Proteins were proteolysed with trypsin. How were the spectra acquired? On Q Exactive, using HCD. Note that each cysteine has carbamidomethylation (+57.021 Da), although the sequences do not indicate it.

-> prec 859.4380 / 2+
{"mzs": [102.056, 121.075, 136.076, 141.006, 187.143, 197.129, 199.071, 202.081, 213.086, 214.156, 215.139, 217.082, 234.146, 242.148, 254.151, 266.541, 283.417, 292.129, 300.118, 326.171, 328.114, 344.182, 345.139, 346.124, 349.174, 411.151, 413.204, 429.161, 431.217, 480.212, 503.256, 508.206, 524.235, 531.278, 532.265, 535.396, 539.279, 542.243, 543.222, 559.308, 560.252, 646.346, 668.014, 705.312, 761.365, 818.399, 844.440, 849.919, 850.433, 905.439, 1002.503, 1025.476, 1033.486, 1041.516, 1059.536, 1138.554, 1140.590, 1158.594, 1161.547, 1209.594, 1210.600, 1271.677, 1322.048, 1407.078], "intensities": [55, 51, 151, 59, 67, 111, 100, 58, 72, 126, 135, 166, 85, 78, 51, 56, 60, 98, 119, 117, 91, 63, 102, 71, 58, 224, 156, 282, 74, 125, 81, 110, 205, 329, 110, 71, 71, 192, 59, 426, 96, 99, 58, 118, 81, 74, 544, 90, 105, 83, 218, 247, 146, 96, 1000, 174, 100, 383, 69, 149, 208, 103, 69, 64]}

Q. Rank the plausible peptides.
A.
* ESETLVGGTPTSPIDSK, probable, 90%

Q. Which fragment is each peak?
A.
1059.54  y(11)
844.44  y(8)
559.31  y(5)
1158.59  y(12)
429.16  b(4)-H2O
1002.50  y(10)
542.24  b(5)-H2O
217.08  b(2)
413.20  SPID internal
215.14  TL internal
326.17  PID internal
197.13  TL-H2O internal
532.27  a(5)
850.43  prec-H2O++
1271.68  y(13)
1140.59  y(12)-H2O
199.07  b(2)-H2O
646.35  y(6)
560.25  b(5)
1041.52  y(11)-H2O
328.11  b(3)-H2O
234.15  y(2)
431.22  SETL internal
346.12  b(3)
187.14  TL-CO internal
344.18  ETL internal
349.17  y(3)
102.06  a(1)

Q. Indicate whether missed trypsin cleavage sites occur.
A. No missed sites.

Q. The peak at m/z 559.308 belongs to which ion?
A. What appears at m/z 559.308 is y(5), namely the last 5 residues (PIDSK), charge 1+.

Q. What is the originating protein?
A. LHC-related protein (LOC112291867, A9SHE3), residues 155 to 171.